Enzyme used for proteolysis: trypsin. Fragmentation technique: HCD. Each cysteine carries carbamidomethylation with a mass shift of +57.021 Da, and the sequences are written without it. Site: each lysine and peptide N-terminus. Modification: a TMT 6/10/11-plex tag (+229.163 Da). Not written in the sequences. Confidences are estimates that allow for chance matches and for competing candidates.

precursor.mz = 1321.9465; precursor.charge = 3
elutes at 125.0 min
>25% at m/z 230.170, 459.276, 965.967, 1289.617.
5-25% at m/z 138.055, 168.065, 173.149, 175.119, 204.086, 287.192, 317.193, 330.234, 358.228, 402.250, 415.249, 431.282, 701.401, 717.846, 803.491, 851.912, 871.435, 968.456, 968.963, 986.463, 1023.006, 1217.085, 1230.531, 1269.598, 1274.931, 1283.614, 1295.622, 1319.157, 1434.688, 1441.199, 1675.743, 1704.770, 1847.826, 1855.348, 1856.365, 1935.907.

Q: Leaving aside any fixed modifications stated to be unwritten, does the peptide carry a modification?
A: Yes, it has phosphorylation on S18.

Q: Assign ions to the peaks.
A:
175.119,y1
317.193,y3
803.491,y5
402.250,y5 2+
1434.688,y10
717.846,y10 2+
287.192,b1
358.228,b2
459.276,b3
871.435,b7
986.463,b8
1230.531,b10
851.912,b12 2+
965.967,b14 2+
1935.907,y15-H3PO4
968.456,b8-H2O
330.234,a2
431.282,a3
701.401,int. DKDI
230.170,tag ion

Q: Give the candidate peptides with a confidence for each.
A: GATPAEDDEDKDIDLFGS[Phospho]DEEEEDKEAAR
Est. probability: 0.99

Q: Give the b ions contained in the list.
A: b1, b2, b3, b7, b8, b10, b12 and b14.

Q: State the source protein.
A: Elongation factor 1-delta (Eef1d, P57776), residues 145 to 173.

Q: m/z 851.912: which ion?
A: The peak at m/z 851.912 is b12 2+: the first 12 residues (GATPAEDDEDKD), charge 2+.